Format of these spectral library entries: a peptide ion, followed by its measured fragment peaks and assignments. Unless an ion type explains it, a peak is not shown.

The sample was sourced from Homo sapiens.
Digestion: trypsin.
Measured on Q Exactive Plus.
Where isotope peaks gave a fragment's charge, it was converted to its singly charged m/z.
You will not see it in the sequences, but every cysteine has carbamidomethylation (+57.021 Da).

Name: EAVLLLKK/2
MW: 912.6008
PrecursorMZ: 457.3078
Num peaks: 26
101.107 25 imm K
102.055 181 a1
129.102 723 y1-H2O
130.086 268 y1-NH3
147.113 561 y1
173.092 388 a2
183.076 260 b2-H2O
185.164 52 VL-CO internal
199.181 38 LL-CO internal
201.086 457 b2
213.159 39 VL internal
227.175 31 LL internal
242.186 217 LK internal
275.207 295 y2
282.144 185 b3-H2O
300.154 150 b3
307.733 111 y5(2+)
355.269 44 LLK internal
388.291 465 y3
392.787 66 y7(2+)
395.228 357 b4-H2O
501.375 769 y4
508.312 184 b5-H2O
614.458 999 y5
713.527 685 y6
784.569 55 y7
Estimated probability: 0.99